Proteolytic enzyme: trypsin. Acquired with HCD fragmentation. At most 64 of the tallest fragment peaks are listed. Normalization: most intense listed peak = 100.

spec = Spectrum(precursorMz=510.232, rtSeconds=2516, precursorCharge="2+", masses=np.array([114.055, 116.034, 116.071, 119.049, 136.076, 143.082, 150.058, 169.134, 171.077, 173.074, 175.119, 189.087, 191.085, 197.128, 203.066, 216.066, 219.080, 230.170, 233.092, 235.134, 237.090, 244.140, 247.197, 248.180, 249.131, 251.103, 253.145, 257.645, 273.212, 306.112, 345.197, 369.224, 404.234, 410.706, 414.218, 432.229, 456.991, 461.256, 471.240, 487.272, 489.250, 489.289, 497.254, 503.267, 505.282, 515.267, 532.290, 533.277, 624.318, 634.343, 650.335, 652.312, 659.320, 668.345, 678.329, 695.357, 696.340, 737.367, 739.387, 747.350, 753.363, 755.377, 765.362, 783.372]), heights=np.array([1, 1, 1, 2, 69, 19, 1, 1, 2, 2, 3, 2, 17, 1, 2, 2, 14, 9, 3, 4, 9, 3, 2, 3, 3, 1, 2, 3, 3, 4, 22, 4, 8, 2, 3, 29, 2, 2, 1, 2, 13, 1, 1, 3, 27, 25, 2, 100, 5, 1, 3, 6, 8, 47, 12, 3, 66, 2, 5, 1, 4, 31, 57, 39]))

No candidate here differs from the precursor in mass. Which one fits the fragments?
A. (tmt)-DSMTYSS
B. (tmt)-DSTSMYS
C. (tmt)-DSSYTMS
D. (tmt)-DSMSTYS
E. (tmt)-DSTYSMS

Best fit: E

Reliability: 95%
Peaks accounted for: 136.076 imm. Y; 171.077 int(ST-H2O); 189.087 int(ST); 219.080 y2-H2O; 230.170 intact tag; 233.092 int(YS-H2O); 237.090 y2; 251.103 int(YS); 306.112 y3-H2O; 345.197 b1; 404.234 a2; 414.218 b2-H2O; 432.229 b2; 505.282 a3; 515.267 b3-H2O; 533.277 b3; 668.345 a4; 678.329 b4-H2O; 696.340 b4; 755.377 a5; 765.362 b5-H2O; 783.372 b5